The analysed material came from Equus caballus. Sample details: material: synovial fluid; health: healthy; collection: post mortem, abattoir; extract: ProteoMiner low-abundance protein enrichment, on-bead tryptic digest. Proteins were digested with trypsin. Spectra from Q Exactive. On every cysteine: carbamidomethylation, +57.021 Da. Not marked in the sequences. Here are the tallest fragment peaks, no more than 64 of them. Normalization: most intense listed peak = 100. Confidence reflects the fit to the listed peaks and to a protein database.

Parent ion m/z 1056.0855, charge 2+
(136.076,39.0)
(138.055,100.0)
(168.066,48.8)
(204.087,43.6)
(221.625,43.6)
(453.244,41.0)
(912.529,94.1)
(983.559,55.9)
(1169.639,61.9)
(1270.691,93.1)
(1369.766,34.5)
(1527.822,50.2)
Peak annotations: 453.244 b(5)-H2O; 912.529 y(10); 983.559 y(11); 1169.639 y(12); 1270.691 y(13); 1369.766 y(14); 1527.822 y(16)
First choice: ALQGTISAVTWAPAAVLGTAGR
Confidence: 90%
Close rivals: nothing close
PTMs: none | Elemental formula: C94H155N27O28 | Calculated monoisotopic mass: 2110.1535 Da | Share of listed intensity explained: 61% | Organism: Equus caballus | Precursor neutral mass: 2110.156 Da | Residues the ladder does not order: A1-I6, S7-A8, P13-R22